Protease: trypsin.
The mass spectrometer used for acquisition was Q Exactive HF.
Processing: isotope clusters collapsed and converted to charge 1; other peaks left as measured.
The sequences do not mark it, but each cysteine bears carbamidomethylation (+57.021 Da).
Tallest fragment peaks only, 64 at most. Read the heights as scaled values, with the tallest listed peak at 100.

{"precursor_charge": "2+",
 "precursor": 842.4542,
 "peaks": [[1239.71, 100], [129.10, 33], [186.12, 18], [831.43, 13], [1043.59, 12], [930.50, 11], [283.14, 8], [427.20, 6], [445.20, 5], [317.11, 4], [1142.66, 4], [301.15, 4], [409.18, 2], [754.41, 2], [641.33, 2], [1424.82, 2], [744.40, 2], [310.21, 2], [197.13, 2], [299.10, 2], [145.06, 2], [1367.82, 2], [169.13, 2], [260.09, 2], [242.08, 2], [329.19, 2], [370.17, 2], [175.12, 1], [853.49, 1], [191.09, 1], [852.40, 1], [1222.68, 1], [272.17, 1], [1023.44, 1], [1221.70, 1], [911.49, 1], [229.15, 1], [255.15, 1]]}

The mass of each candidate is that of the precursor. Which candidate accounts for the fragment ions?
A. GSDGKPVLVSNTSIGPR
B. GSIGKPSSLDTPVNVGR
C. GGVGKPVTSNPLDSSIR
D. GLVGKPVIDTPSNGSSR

(A)
b and y ions matched to peaks: 17 for A, 2 for B, 1 for C and 1 for D.

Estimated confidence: very high
Interpreted peaks: {"145.06": "b_2", "169.13": "int. PV-CO", "175.12": "y_1", "186.12": "int. GK", "197.13": "int. PV", "242.08": "b_3-H2O", "255.15": "y_2-NH3", "260.09": "b_3", "272.17": "y_2", "299.10": "b_4-H2O", "301.15": "int. DGK", "310.21": "int. PVL", "317.11": "b_4", "329.19": "y_3", "427.20": "b_5-H2O", "445.20": "b_5", "641.33": "b_7", "744.40": "y_7", "754.41": "b_8", "831.43": "y_8", "930.50": "y_9", "1043.59": "y_10", "1142.66": "y_11", "1221.70": "y_12-H2O", "1222.68": "y_12-NH3", "1239.71": "y_12", "1367.82": "y_13", "1424.82": "y_14"}